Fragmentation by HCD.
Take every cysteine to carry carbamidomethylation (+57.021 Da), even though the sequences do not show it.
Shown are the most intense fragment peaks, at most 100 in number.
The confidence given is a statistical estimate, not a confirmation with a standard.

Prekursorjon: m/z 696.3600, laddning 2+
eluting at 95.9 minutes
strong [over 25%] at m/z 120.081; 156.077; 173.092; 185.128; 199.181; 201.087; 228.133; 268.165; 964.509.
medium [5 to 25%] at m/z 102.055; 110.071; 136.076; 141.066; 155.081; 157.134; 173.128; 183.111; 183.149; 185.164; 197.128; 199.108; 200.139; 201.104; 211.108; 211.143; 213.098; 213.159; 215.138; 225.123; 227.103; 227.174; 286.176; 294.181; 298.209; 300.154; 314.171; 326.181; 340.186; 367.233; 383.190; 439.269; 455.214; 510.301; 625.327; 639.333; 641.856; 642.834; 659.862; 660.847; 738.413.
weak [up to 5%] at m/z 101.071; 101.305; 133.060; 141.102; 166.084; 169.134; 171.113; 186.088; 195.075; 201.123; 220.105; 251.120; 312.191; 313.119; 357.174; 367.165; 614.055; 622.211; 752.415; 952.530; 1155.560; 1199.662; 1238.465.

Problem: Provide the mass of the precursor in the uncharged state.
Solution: Mass (neutral) 1390.705 Da, computed as (m/z − 1.00728) × 2.

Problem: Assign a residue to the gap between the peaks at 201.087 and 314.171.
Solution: The gap equals 113.084 and corresponds to leucine or isoleucine (L/I), which has a residue mass of 113.084.

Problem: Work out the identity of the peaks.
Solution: 156.077 [y1] | 213.098 [y2] | 326.181 [y3] | 439.269 [y4] | 510.301 [y5] | 625.327 [y6] | 738.413 [y7] | 964.509 [y9] | 660.847 [y12(2+)] | 201.087 [b2] | 314.171 [b3] | 173.092 [a2] | 286.176 [a3] | 300.154 [LDA internal] | 340.186 [PEL internal] | 357.174 [ELN internal] | 455.214 [PELD internal] | 639.333 [PELDAL internal] | 102.055 [imm E] | 110.071 [imm H]

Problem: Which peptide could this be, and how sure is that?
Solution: AELNPELDALLGH
ID confidence: 99%